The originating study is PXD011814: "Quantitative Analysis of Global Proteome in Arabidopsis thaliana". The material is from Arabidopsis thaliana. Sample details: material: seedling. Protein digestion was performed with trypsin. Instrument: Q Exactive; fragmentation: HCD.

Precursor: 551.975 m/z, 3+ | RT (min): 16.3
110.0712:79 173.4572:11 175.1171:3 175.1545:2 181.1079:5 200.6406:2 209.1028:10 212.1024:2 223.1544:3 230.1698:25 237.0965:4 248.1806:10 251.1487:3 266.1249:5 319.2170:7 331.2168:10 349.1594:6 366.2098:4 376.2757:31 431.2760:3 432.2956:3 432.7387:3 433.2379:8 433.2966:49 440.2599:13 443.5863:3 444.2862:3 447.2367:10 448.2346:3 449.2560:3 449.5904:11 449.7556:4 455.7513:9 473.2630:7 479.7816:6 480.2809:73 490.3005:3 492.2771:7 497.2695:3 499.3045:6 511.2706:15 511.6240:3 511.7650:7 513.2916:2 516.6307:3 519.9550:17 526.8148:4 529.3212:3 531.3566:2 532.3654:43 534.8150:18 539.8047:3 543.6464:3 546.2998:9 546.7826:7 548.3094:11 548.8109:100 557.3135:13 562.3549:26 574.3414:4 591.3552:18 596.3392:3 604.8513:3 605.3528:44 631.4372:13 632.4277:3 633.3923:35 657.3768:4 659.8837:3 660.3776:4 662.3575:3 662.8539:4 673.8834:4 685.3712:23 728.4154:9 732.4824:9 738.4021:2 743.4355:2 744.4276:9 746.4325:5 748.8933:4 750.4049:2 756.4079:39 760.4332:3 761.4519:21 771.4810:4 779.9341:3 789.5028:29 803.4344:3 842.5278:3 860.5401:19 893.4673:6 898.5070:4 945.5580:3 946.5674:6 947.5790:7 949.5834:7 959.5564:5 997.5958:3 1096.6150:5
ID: (+229.16)-TPEQAHQAWK(+229.16) (99%)
PTMs: a TMT 6/10/11-plex tag on the N-terminus and a TMT 6/10/11-plex tag on K10; Formula: C69[13C]8H118N18[15N]2O20; Intensity explained: 35%; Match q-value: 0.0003
Annotated peaks:
y1	376.2757
y2	562.3549
y3	633.3923
y4	761.4519
y5	898.5070
y5²⁺	449.7556
y9²⁺	662.3575
b1	331.2168
b3	557.3135
b4	685.3712
b5	756.4079
b6	893.4673
b6²⁺	447.2367
b7²⁺	511.2706
b8²⁺	546.7826
y4-H2O	743.4355
y4-NH3	744.4276
b5-H2O	738.4021
a3	529.3212
a4	657.3768
a5	728.4154
parent-NH3³⁺	546.2998
imm. H	110.0712
cleaved tag	230.1698
y9²⁺ isotope	662.8539